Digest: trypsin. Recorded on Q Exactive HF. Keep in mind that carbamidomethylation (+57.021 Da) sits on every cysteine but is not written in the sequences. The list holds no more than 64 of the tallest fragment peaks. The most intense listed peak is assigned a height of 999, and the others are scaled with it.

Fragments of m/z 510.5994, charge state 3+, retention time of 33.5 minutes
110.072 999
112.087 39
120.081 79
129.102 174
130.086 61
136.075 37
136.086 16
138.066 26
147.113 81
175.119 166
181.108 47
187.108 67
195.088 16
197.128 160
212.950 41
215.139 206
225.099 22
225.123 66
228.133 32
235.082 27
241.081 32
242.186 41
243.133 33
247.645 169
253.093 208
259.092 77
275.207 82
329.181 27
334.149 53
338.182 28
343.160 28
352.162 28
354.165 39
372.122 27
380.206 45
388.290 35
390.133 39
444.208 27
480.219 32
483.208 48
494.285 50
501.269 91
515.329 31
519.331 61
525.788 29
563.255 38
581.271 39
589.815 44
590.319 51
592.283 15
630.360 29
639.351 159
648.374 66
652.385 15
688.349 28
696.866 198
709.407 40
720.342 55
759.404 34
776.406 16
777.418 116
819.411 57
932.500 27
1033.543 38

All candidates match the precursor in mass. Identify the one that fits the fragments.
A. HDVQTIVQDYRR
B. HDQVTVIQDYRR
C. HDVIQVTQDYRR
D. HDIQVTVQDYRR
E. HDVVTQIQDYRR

Answer A: HDVQTIVQDYRR.

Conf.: almost certain, 99%
Labelled peaks:
- 110.072: imm. H
- 253.093: b(2)
- 215.139: TI internal
- 696.866: y(11)++
- 247.645: y(3)++
- 175.119: y(1)
- 197.128: TI-H2O internal
- 639.351: y(10)++
- 819.411: y(6)-NH3
- 720.342: y(5)-NH3
- 334.149: b(3)-H2O
- 590.319: y(9)++ iso1
- 494.285: y(3)
- 589.815: y(9)++
- 112.087: imm. R-NH3
- 581.271: b(5)
- 563.255: b(5)-H2O
- 1033.543: y(8)-NH3
- 136.075: imm. Y
- 228.133: VQ internal
- 480.219: b(4)
- 525.788: y(8)++
- 343.160: DVQ internal
- 352.162: b(3)
- 688.349: y(11)-NH3++
- 444.208: DVQT internal
- 932.500: y(7)-NH3
- 235.082: b(2)-H2O
- 329.181: VQT internal
- 225.099: a(2)
- 592.283: y(4)-NH3